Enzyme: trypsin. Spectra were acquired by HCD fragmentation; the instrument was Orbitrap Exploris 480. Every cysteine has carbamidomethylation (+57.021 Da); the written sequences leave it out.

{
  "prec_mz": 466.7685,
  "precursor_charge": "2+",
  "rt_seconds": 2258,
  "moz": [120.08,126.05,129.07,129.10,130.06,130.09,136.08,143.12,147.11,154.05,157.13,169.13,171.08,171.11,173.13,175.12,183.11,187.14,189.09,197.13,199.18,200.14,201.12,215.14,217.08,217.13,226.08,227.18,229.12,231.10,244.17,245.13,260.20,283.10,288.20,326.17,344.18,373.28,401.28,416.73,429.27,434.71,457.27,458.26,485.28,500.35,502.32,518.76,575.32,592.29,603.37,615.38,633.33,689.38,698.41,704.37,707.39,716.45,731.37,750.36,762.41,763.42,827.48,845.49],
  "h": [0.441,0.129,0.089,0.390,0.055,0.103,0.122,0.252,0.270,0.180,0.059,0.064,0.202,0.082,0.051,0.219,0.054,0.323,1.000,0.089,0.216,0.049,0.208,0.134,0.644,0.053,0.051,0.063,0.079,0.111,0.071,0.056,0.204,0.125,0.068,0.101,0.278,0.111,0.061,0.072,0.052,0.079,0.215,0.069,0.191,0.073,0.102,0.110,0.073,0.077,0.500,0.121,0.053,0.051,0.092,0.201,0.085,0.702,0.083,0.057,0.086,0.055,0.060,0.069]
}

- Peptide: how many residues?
  Number of residues: 8.

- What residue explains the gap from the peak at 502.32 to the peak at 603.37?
  The separation is 101.05, consistent with threonine (T) at residue mass 101.05.

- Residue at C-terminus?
  The residue is lysine (K).

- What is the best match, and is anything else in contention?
  1. SEITEILK (0.99)

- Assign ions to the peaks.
  y1-18 (129.10); y1-17 (130.09); y1 (147.11); a2 (189.09); b2 (217.08); y2 (260.20); int EIT-18 (326.17); int EIT (344.18); y3 (373.28); int ITEI (457.27); y4 (502.32); y5 (603.37); y6 (716.45); y7-18 (827.48)